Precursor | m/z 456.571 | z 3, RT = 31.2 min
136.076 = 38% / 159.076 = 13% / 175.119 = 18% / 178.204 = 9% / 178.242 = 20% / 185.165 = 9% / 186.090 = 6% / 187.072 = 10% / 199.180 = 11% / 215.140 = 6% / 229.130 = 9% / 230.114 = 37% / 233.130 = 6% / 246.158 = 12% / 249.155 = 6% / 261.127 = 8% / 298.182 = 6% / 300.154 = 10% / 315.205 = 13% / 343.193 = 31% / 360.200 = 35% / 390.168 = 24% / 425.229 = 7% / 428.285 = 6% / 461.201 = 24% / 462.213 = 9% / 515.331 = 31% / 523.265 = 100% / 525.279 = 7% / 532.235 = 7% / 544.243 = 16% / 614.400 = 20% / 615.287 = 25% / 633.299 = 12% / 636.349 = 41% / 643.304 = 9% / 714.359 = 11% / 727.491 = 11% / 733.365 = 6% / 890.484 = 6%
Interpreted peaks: immonium Y 136.08, y1 175.12, y2-NH3 229.13, internal-PY-CO 233.13, y2 246.16, internal-PY 261.13, y3 360.20, internal-PYE 390.17, b4 461.20, y4 523.27, b5 532.24, b6-H2O 615.29, b6 633.30, y5 636.35, b7-H2O 714.36, y8-NH3 890.48
Match: APYEATVLYNAR
Probability: 0.99
Modified residues: none; Calculated mass: 1366.6881 Da; Matched intensity: 55%; Backbone bonds with an ion: 8 of 11

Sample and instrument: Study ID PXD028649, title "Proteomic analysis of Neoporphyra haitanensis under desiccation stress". The analysed material came from Pyropia haitanensis. The protease used was trypsin. Acquisition: HCD on Orbitrap Fusion Lumos.